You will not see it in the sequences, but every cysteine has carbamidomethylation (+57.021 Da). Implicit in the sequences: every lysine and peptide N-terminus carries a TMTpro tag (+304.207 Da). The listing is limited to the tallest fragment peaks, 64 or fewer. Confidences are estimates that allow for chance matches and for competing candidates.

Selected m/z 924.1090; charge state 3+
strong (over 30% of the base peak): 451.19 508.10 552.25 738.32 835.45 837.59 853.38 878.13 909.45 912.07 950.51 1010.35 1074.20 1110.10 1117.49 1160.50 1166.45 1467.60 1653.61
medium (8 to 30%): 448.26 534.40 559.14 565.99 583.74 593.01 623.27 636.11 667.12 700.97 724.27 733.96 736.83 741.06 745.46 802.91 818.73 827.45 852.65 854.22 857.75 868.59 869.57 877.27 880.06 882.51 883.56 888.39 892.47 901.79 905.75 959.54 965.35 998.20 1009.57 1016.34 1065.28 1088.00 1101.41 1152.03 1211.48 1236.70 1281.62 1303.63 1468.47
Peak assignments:
451.19	y1
552.25	y2
559.14	y7²⁺
623.27	y3
667.12	b3
738.32	y4
745.46	y10²⁺
802.91	y11²⁺
827.45	b12²⁺
852.65	y12²⁺
853.38	y5
854.22	y5 M+1
878.13	b13²⁺
950.51	b14-H2O²⁺
959.54	b14²⁺
1010.35	b6
1016.34	y6
1074.20	b16²⁺
1088.00	y17²⁺
1110.10	b17²⁺
1117.49	y7
1160.50	b18²⁺
1166.45	b8
1281.62	b9
1303.63	y8
1467.60	b11
1468.47	b11 M+1
1653.61	b12
Proposed sequence: QYANDNGVDGEWTYDDATK
Confidence: confident
Modifications: only the fixed ones | Formula: C108[13C]14H178N26[15N]4O43 | Calculated monoisotopic mass: 2769.3015 Da | Mass error: +1.3 ppm | Matched intensity: 57% | Backbone bonds with an ion: 14 of 18 | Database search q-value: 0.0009 | From protein: Immunoglobulin G-binding protein G (spg, P06654) | Protein's organism: Streptococcus sp. | Precursor neutral mass: 2769.305 Da | Stretches of unproven order: Q1-Y2, N4-N6, G10-E11

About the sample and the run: Taxon: Homo sapiens. Digestion was done with trypsin. Measured on Orbitrap Fusion Lumos (CID). Fragment tolerance: 0.5 m/z.